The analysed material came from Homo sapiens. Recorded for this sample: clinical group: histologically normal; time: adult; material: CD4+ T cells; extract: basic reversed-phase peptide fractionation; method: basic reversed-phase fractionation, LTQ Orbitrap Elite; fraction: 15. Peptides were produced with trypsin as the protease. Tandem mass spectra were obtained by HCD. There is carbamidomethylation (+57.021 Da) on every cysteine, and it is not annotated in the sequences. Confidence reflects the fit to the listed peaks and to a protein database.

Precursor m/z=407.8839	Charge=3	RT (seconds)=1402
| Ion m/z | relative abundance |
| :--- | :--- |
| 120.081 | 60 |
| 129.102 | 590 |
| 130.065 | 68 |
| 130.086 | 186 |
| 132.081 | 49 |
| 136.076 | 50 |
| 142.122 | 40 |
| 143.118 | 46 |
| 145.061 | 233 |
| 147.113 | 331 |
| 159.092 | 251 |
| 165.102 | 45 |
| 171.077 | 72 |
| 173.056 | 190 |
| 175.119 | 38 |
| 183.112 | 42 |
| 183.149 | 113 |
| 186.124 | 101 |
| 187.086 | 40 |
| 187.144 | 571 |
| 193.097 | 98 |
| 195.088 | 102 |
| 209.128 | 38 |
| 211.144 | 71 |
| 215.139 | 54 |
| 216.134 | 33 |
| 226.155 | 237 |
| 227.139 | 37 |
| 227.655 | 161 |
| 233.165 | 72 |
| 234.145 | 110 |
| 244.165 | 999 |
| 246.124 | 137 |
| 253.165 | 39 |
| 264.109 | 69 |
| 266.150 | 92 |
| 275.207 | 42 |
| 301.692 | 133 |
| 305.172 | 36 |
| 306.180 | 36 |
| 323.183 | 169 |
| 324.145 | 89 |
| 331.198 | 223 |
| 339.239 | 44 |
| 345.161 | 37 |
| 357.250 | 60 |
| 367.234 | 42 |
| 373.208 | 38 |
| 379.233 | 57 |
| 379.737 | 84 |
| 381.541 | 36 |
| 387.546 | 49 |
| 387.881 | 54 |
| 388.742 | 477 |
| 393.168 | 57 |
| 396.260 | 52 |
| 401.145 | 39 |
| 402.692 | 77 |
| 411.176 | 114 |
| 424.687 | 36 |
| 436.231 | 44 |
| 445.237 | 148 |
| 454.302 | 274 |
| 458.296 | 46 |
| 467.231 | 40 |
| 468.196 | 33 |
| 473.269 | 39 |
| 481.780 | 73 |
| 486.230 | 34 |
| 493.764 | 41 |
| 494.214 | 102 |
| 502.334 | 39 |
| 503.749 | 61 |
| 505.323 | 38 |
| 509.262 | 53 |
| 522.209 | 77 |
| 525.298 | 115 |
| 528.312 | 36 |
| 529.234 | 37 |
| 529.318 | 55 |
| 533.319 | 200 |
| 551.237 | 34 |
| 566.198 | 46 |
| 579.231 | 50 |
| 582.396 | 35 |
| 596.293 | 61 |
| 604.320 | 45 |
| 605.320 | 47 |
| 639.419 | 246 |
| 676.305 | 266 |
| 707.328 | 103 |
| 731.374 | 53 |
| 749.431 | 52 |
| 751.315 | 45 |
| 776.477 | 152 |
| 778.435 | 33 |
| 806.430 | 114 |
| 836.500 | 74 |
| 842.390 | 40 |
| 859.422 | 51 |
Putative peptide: (carb)-ESWHGKPLPK (confident)
PTMs: carbamylation on the N-terminus | Elemental formula: C56H84N16O15 | Calculated mass: 1220.6302 Da | Explained intensity: 50% | Bond coverage: 9 of 9 | Protein match: Transketolase (TKT, P29401) | Residues whose order the peaks leave open: none
Ions assigned:
| m/z | ion |
|---|---|
| 147.11 | y1 |
| 244.17 | y2 |
| 357.25 | y3 |
| 454.30 | y4 |
| 227.66 | y4^2 |
| 582.40 | y5 |
| 639.42 | y6 |
| 776.48 | y7 |
| 388.74 | y7^2 |
| 481.78 | y8^2 |
| 525.30 | y9^2 |
| 173.06 | b1 |
| 129.10 | y1-18 |
| 130.09 | y1-17 |
| 226.16 | y2-18 |
| 227.14 | y2-17 |
| 339.24 | y3-18 |
| 473.27 | y8-17^2 |
| 751.32 | b6-17 |
| 424.69 | b7-17^2 |
| 145.06 | a1 |
| 323.18 | internal-HGK |
| 393.17 | internal-SWH-18 |
| 396.26 | internal-GKPL |
| 411.18 | internal-SWH |
| 468.20 | internal-SWHG |
| 509.26 | internal-WHGK |
| 159.09 | Imm-W |